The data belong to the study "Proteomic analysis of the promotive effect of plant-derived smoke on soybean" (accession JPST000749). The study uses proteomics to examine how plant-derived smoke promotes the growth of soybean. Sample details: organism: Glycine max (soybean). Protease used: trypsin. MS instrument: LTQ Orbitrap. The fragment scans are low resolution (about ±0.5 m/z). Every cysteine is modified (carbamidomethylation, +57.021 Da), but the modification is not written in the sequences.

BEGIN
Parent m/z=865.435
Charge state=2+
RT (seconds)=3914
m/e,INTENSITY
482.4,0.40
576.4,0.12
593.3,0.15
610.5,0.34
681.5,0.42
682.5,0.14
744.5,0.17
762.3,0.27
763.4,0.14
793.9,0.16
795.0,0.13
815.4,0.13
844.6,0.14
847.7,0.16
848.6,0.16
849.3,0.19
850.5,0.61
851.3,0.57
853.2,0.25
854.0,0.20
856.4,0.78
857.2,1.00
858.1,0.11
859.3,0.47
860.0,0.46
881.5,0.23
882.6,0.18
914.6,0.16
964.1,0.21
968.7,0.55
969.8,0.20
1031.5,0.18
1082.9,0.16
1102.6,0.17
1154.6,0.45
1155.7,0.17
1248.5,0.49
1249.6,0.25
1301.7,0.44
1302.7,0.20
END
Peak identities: y(4)+ = 482.4; b(5)+ = 576.4; y(5)-NH3+ = 593.3; y(5)+ = 610.5; y(6)+ = 681.5; y(6)+ iso1 = 682.5; b(6)-H2O+ = 744.5; b(6)+ = 762.3; b(6)+ iso1 = 763.4; b(7)+ = 849.3; p-H2O++ = 856.4; y(8)+ = 881.5; y(9)+ = 968.7; y(9)+ iso1 = 969.8; b(9)-H2O+ = 1031.5; b(10)-H2O+ = 1102.6; y(10)+ = 1154.6; y(10)+ iso1 = 1155.7; b(11)+ = 1248.5; b(11)+ iso1 = 1249.6; y(11)+ = 1301.7; y(11)+ iso1 = 1302.7
Assignment: PMTVFWSSLAQSFTK [0.99]
Mods: none
Monoisotopic mass: 1728.8545 Da
Explained intensity: 55%
Measured neutral mass: 1728.855 Da
Order not shown by the fragments: P1-V4, S8-L9, S12-K15